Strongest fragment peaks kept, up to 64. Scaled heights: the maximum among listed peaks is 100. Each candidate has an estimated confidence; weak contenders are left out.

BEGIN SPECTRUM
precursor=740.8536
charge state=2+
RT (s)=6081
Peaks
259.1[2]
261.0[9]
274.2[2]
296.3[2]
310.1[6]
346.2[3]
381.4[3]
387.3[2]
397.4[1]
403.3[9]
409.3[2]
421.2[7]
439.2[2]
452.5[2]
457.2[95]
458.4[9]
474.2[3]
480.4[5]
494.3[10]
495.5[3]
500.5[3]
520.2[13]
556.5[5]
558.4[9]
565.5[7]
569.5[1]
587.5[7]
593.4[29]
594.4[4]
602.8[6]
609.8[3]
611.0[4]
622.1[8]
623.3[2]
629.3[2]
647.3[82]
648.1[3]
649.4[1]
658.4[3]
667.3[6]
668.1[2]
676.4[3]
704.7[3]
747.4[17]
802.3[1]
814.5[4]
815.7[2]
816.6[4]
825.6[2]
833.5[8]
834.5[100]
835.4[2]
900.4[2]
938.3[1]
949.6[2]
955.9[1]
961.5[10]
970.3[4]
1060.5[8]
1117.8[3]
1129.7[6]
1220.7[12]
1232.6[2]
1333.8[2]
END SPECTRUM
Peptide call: [+42.0106]-SFSGVKVSPEC[+57.0215]LE, very strong
PTMs: acetylation on the N-terminus and carbamidomethylation on C11
Theoretical neutral mass: 1479.6915 Da
Precursor mass error: +0.7 ppm
Intensity explained: 64%
Backbone bonds with an ion: 6 of 12
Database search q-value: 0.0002
Protein: Cofilin (cof1, P78929)
Position in protein: 2-14
Species: Schizosaccharomyces pombe
Order not shown by the fragments: F2-V5, P9-C11, L12-E13
Annotated peaks: 259.1: b2-H2O+ | 261.0: y2+ | 346.2: b3-H2O+ | 403.3: y3-H2O+ or b4-H2O+ | 457.2: b9-H2O++ | 520.2: b5+ | 647.3: y5+ | 648.1: y5+ M+1 | 676.4: y12++ | 747.4: b7+ | 833.5: y7+ | 834.5: b8+ | 835.4: b8+ M+1 | 961.5: y8+ | 1220.7: b11+

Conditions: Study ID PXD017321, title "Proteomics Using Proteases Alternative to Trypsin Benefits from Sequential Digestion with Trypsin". Derived from Schizosaccharomyces pombe OY26. Sample conditions: strain: oy26; material: whole cell lysate; extract: in-gel digest with GluC. The proteins were cleaved with Glu-C. Instrument: LTQ Orbitrap Elite (fragmentation by CID). The fragment scans are low resolution (about ±0.5 m/z).